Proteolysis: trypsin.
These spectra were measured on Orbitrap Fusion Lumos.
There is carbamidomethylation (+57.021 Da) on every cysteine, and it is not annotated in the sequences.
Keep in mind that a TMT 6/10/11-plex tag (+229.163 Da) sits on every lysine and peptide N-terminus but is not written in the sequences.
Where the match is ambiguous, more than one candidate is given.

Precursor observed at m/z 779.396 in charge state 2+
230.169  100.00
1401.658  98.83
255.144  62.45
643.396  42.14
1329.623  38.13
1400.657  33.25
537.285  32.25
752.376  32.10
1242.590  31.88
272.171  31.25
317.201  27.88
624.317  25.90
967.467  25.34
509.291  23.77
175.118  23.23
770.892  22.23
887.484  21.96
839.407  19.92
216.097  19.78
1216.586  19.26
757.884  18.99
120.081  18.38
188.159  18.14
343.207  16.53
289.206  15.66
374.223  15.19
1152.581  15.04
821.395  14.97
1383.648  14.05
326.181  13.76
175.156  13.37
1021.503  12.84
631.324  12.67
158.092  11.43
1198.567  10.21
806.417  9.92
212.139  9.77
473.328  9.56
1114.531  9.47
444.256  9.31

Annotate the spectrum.
175.118 y1
272.171 y2
343.207 y3
444.256 y4
806.417 y7
1021.503 y9
317.201 b1
374.223 b2
537.285 b3
624.317 b4
752.376 b5
839.407 b6
967.467 b7
1114.531 b8
158.092 y1-NH3
255.144 y2-NH3
326.181 y3-NH3
821.395 b6-H2O
289.206 a1
509.291 a3
216.097 int SQ
120.081 imm(F)
230.169 intact tag

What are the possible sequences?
{"SGYSQSQFTAPR": "99%"}